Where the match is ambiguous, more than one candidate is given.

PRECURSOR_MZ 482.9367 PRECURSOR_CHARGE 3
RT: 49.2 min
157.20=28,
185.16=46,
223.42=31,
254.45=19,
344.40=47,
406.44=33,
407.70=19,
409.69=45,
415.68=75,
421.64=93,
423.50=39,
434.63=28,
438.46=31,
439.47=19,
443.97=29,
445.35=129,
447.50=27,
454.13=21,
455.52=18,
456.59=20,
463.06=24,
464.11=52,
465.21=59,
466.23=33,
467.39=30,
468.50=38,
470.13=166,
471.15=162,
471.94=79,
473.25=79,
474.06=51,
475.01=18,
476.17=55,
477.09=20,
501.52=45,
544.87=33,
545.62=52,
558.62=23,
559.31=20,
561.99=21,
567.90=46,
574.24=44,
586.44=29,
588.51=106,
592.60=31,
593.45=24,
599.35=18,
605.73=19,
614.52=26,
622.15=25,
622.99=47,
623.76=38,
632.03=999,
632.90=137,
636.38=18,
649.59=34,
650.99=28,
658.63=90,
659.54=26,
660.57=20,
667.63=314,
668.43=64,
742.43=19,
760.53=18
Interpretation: IASSSGKEIEAARK [0.99]
Modified residues: none
Calculated monoisotopic mass: 1445.7838 Da
Mass error: +3.1 ppm
Backbone bonds with an ion: 5 of 13
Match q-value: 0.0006
Measured neutral mass: 1445.788 Da
Annotated peaks: 445.35 y4 | 574.24 y5 +E | 588.51 y11++ | 632.03 y12++ +S | 421.64 y12+++ | 667.63 y13++ +A | 185.16 b2 +IA | 658.63 y13-H2O++ | 157.20 a2

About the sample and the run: Protein cleavage by trypsin. Instrument = LTQ Orbitrap; fragmentation = CID. MS2 resolution: low (0.5 m/z tolerance).